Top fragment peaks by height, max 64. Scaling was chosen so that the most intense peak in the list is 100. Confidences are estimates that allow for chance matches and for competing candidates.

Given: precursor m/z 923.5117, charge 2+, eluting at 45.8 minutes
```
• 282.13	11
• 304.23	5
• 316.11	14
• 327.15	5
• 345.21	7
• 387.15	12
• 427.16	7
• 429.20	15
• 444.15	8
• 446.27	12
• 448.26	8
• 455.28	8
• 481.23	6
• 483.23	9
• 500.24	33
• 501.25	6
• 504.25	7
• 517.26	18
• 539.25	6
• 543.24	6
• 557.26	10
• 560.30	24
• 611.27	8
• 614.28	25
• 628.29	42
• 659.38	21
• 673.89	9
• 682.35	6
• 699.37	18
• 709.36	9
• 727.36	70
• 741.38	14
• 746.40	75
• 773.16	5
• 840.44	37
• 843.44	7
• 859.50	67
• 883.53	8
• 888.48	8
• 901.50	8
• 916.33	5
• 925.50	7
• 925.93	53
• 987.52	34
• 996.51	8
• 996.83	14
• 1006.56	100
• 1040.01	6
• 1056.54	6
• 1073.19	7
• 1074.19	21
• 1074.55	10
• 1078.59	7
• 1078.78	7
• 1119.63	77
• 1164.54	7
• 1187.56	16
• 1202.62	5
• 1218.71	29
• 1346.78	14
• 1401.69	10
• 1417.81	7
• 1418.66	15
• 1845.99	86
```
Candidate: AIDEAQVIFISVNTPTK
Confidence: 90%
Modified residues: none; Mass error: +11.1 ppm; Share of listed intensity explained: 66%; Backbone bonds with an ion: 11 of 16; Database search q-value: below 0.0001; Residues whose order the peaks leave open: A1-E4, P15-K17
Peak assignments: 316.11 is internal-DEA | 345.21 is y3 | 429.20 is b4 | 446.27 is y4 | 500.24 is b5 | 560.30 is y5 | 611.27 is b6-NH3 | 628.29 is b6 | 659.38 is y6 | 673.89 is y12^2 | 699.37 is a7 | 709.36 is b7-H2O | 727.36 is b7 | 746.40 is y7 | 840.44 is b8 | 859.50 is y8 | 987.52 is b9 | 1006.56 is y9 | 1119.63 is y10 | 1218.71 is y11 | 1346.78 is y12 | 1417.81 is y13 | 1845.99 is precursor

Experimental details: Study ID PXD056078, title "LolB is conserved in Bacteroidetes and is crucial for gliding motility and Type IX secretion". The material is from Flavobacterium johnsoniae. The digestion used trypsin. The peptides were measured on timsTOF Pro.